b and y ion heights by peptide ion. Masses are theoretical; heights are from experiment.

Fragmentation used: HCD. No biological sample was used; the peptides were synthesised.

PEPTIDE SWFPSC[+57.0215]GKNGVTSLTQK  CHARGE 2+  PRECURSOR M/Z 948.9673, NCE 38
147.113	11	y1
274.119	100	b2
275.171	9	y2
376.219	21	y3
421.187	5	b3
489.303	4	y4
576.335	9	y5
646.835	2	y12^2
677.383	14	y6
690.351	5	y13^2
738.877	10	y14^2
776.451	2	y7
812.412	2	y15^2
833.473	11	y8
947.516	10	y9
1075.611	2	y10
1132.632	7	y11
1292.663	2	y12
1379.695	2	y13
1476.748	8	y14

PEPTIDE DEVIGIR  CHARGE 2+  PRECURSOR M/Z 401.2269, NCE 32
175.119	23	y1
245.077	79	b2
288.203	5	y2
344.145	6	b3
345.224	62	y3
458.309	100	y4
557.377	84	y5

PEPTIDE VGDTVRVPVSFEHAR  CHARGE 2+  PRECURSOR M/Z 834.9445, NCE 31
175.119	25	y1
246.156	4	y2
373.172	5	b4
383.215	22	y3
472.240	7	b5
512.258	3	y4
599.328	3	y10^2
648.862	6	y11^2
659.326	3	y5
699.386	100	y12^2
712.370	11	b13^2
727.410	5	b7
746.358	6	y6
747.889	6	b14^2
756.900	8	y13^2
942.479	36	y8
1041.548	15	y9
1286.674	23	b12
1494.770	8	b14
1512.792	6	y13

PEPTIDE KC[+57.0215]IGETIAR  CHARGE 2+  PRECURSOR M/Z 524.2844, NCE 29
175.119	8	y1
246.156	3	y2
289.133	16	b2
359.240	2	y3
380.222	1	y7^2
402.217	6	b3
460.237	4	y8^2
588.281	2	b5
589.330	6	y5
646.352	67	y6
689.329	2	b6
759.436	80	y7
873.450	2	b8
919.467	100	y8

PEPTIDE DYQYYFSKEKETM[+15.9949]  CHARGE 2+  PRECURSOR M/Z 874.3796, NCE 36
166.053	37	y1
267.101	38	y2
279.098	72	b2
396.144	2	y3
407.156	100	b3
434.708	1	y7^2
508.242	5	y8^2
524.238	25	y4
570.219	29	b4
589.774	4	y9^2
653.281	15	y5
671.305	4	y10^2
733.283	5	b5
735.334	2	y11^2
781.376	11	y6
816.866	2	y12^2
868.408	22	y7
1015.477	21	y8
1178.540	13	y9
1224.521	2	b9
1341.603	4	y10

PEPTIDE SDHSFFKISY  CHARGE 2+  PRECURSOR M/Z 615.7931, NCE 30
182.081	38	y1
203.066	7	b2
269.113	100	y2
340.125	39	b3
425.198	9	b7^2
427.157	25	b4
481.740	25	b8^2
510.292	14	y4
514.764	49	y8^2
525.256	26	b9^2
572.277	5	y9^2
574.226	21	b5
657.361	9	y5
721.294	47	b6
804.429	11	y6
849.389	33	b7
891.461	19	y7
962.473	18	b8

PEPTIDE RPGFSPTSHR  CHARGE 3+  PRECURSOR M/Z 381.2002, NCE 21
175.119	12	y1
200.109	6	y3^2
250.632	17	y4^2
254.161	6	b2
273.145	19	b5^2
299.159	96	y5^2
311.183	15	b3
312.178	17	y2
321.672	6	b6^2
342.675	15	y6^2
372.195	8	b7^2
399.210	67	y3
458.251	56	b4
493.246	4	y9^2
500.258	52	y4
545.283	100	b5
597.310	60	y5
684.342	4	y6
743.383	4	b7

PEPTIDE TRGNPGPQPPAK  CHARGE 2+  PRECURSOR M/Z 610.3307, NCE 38
147.113	10	y1
218.150	5	y2
258.156	3	b2
292.151	12	b6^2
315.203	33	y3
340.677	6	b7^2
404.707	10	b8^2
412.255	97	y4
429.220	22	b4
453.233	7	b9^2
526.273	3	b5
583.295	52	b6
637.367	2	y6
680.347	6	b7
694.388	3	y7
791.441	9	y8
808.406	100	b8
962.505	2	y10
1073.549	4	b11

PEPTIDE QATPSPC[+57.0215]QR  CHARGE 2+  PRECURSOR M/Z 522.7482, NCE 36
175.119	8	y1
200.103	15	b2
280.634	9	y4^2
301.151	7	b3
303.178	3	y2
324.150	3	y5^2
372.677	12	y6^2
463.208	4	y3
560.261	50	y4
647.293	22	y5
744.346	100	y6
845.393	29	y7
916.431	6	y8

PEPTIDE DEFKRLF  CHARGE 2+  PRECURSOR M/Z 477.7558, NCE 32
166.086	14	y1
245.077	31	b2
279.170	3	y2
282.187	5	y4^2
338.674	6	b5^2
355.721	51	y5^2
395.216	4	b6^2
420.242	10	y6^2
435.271	32	y3
563.366	71	y4
676.341	6	b5
710.435	100	y5
789.425	2	b6
839.477	4	y6

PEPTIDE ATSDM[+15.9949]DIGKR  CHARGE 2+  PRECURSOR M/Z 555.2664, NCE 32
173.092	42	b2
175.119	74	y1
360.235	85	y3
368.195	35	y6^2
425.708	42	y7^2
469.224	100	y8^2
473.319	65	y4
519.748	32	y9^2
588.346	69	y5
735.382	40	y6
850.409	59	y7
937.441	69	y8

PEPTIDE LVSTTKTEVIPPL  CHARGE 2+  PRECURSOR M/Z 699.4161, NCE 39
213.160	7	b2
229.155	100	y2
300.192	1	b3
326.207	100	y3
502.287	1	b5
731.430	3	b7
860.472	7	b8
959.541	4	b9